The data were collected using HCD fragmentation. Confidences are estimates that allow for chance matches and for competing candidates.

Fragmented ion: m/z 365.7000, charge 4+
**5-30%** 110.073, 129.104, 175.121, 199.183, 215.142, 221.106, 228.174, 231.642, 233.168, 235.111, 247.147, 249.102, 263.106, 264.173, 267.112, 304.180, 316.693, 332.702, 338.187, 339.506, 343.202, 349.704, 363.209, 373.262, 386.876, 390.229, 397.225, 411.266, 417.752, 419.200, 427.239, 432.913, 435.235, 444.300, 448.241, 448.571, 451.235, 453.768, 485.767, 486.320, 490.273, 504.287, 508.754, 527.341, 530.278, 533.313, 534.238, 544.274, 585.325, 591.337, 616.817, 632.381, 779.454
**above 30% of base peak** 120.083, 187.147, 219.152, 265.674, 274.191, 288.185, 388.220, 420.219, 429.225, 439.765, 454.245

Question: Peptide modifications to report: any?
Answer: Yes. To be listed: oxidation on M8.

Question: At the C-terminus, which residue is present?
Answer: R, that is, arginine.

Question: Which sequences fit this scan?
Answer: VKDFLEHM(ox)AVVR
Probability correct: 0.99
Close rivals: none close

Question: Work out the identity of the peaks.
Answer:
110.073: imm. H
120.083: imm. F
175.121: y1
228.174: b2
235.111: internal DF-CO
249.102: internal EH-H2O
263.106: internal DF
267.112: internal EH
274.191: y2
339.506: b8+++
343.202: b3
349.704: precursor-CH4SO++++
373.262: y3
397.225: y7-CH4SO++
420.219: y7-H2O++
429.225: y7++
435.235: b7++
444.300: y4
453.768: y8-CH4SO++
454.245: y11+++
485.767: y8++
490.273: b4
504.287: internal KDFL
508.754: b8++
527.341: y5-CH4SO
544.274: b9++
591.337: y5
616.817: y10++

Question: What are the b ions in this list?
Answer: b2, b3, b4, b7, b8 and b9.

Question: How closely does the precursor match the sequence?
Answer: Calc. m/z 365.6986, error +3.8 ppm.

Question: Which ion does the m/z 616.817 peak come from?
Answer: m/z 616.817 corresponds to y10++, i.e. the last 10 residues (DFLEHMAVVR), charge 2+.